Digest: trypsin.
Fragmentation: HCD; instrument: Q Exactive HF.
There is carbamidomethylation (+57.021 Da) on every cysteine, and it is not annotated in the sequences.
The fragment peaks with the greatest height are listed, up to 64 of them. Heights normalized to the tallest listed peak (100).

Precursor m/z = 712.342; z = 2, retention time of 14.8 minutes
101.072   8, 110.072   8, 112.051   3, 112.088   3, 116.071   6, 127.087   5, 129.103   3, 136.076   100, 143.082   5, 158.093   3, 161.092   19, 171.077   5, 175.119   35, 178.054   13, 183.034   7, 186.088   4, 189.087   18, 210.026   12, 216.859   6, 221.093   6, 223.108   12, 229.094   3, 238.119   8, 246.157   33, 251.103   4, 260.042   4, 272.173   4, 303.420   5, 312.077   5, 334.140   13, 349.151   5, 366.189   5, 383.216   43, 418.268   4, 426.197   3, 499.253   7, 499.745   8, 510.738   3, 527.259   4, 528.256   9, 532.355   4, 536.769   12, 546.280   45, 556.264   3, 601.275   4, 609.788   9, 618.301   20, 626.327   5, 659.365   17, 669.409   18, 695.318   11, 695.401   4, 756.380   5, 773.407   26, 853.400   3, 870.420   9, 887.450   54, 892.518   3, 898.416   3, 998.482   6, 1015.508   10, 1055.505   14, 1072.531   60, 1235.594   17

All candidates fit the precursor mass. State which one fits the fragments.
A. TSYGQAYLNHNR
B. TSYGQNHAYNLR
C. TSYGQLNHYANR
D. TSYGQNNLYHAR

TSYGQNNLYHAR, option D.

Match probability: 99%
Annotation: Y immonium at 136.076 | y9 at 1072.531 | y7 at 887.450 | y4 at 546.280 | y3 at 383.216 | y1 at 175.119 | y2 at 246.157 | y6 at 773.407 | y10(2+) at 618.301 | a2 at 161.092 | b2 at 189.087 | y5 at 659.365 | y10 at 1235.594 | y9-NH3 at 1055.505 | b3-H2O at 334.140 | y9(2+) at 536.769 | internal SY-CO at 223.108 | y8 at 1015.508 | y9-NH3(2+) at 528.256 | y7-NH3 at 870.420 | y10-NH3(2+) at 609.788 | H immonium at 110.072 | y8-NH3(2+) at 499.745 | Q immonium at 101.072 | internal YG at 221.093 | y8-NH3 at 998.482 | internal YGQ at 349.151 | y6-NH3 at 756.380 | b2-H2O at 171.077 | y3-NH3 at 366.189 | internal SY at 251.103 | internal GQ at 186.088 | internal NN at 229.094 | R-NH3 immonium at 112.088 | y1-NH3 at 158.093